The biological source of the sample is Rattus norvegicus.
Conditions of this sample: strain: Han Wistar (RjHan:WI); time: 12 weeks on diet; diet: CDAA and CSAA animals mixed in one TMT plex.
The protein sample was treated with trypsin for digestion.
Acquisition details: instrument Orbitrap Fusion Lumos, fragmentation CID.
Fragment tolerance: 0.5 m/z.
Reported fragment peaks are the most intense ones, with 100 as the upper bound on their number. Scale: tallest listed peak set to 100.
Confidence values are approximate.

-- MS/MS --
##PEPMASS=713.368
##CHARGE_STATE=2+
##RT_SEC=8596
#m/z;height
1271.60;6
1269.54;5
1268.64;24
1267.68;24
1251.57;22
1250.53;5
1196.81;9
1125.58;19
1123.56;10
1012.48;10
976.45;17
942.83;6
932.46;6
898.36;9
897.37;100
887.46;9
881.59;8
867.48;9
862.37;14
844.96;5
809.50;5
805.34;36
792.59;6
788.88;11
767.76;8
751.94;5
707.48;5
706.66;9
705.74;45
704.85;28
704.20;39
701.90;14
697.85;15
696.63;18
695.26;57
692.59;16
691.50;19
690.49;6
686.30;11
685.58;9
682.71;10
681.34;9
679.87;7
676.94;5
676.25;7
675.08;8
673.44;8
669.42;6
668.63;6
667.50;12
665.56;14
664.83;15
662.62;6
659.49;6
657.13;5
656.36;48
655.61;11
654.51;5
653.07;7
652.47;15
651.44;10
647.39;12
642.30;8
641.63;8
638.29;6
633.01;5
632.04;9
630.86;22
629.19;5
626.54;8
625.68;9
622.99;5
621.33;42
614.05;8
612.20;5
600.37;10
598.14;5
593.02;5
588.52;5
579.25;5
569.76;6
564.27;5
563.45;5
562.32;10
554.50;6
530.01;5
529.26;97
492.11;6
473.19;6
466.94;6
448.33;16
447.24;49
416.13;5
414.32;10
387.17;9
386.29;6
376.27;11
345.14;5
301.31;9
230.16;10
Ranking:
* [TMT6plex]-ALDFEGNFQR	very strong
PTMs: a TMT 6/10/11-plex tag on the N-terminus | Elemental formula: C61[13C]4H97N16[15N]O19 | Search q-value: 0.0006 | Protein: Glutamine-dependent NAD(+) synthetase (Nadsyn1, Q812E8) | Residues: 16-25 | Taxon: Rattus norvegicus | Peptide ends: one end was not made by the enzyme
Peak assignments: 897.37 [y7] | 529.26 [b3] | 621.33 [y5] | 704.20 [precursor-H2O++] | 805.34 [b5] | 1251.57 [b9] | 1125.58 [y9] | 976.45 [b7] | 862.37 [b6] | 1012.48 [y8] | 414.32 [b2] | 1123.56 [b8] | 898.36 [y7 M+1] | 386.29 [a2] | 564.27 [y4]